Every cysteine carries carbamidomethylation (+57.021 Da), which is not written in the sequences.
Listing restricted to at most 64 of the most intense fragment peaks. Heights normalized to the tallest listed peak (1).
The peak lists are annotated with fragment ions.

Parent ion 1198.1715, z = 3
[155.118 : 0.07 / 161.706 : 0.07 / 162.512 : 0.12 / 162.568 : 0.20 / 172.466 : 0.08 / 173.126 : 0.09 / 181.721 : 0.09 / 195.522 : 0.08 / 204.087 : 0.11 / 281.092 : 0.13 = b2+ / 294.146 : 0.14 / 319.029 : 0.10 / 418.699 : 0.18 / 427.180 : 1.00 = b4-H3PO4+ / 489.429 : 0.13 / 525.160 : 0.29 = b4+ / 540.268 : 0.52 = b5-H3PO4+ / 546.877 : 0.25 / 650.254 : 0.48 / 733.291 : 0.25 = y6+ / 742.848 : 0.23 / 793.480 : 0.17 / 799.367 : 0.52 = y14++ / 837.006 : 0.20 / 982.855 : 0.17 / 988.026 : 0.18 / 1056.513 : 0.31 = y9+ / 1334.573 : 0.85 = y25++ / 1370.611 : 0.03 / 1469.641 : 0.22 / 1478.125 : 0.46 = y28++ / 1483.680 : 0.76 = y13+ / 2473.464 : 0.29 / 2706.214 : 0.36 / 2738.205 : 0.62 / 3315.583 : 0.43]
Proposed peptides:
#1 S(+79.97)IEDLSEAGGGEDDANNLQNPESNPIIHCSSDK (confidence 0.90)
Calculated mass: 3591.4945 Da | Precursor mass error: -0.5 ppm | Explained intensity: 50% | Bonds covered: 8 of 32 | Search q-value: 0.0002 | Protein: Uncharacterized protein LOC113116159 isoform X1 (LOC113116159, A0A6P6R2S3) | Order not fixed by the main ion series: S1-I2, E3-D4, S6-A8, G9-Q19, P21-N24, P25-I27, H28-K33

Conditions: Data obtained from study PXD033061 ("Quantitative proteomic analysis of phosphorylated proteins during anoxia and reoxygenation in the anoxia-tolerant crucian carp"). The material is from Carassius carassius. Conditions of this sample: material: brain; extract: phosphopeptides (TiO2 enrichment). The enzyme used for digestion was trypsin. Instrument used: Q Exactive.